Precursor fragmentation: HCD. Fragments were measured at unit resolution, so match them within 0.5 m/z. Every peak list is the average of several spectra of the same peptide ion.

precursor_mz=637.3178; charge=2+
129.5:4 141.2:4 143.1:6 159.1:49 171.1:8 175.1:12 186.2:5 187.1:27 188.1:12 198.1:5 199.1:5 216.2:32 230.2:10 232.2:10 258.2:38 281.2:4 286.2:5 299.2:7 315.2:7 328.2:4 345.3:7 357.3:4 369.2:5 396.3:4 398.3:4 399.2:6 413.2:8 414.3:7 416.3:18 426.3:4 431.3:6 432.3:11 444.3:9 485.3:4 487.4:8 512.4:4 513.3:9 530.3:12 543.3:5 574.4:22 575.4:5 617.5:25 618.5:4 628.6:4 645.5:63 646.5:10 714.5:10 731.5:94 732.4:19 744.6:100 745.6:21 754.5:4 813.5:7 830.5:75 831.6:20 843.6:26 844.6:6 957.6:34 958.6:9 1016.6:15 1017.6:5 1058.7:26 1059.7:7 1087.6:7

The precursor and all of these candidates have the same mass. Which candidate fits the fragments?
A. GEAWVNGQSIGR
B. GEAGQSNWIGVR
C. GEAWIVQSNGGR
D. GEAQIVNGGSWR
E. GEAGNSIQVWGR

A, namely GEAWVNGQSIGR. Matched b and y fragment ions: 14 for A, 12 for B, 9 for C, 6 for D and 8 for E.

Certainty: 99%
Peak annotations:
175.1: y1
232.2: y2
345.3: y3
432.3: y4
617.5: y6
731.5: y7
830.5: y8
1016.6: y9
1087.6: y10
187.1: b2
258.2: b3
444.3: b4
328.2: y3-NH3
813.5: y8-NH3
426.3: b4-H2O
230.2: a3
714.5: b7 or y7-NH3
628.6: precursor-H2O 2+
618.5: y6 isotope
732.4: y7 isotope
831.6: y8 isotope
1017.6: y9 isotope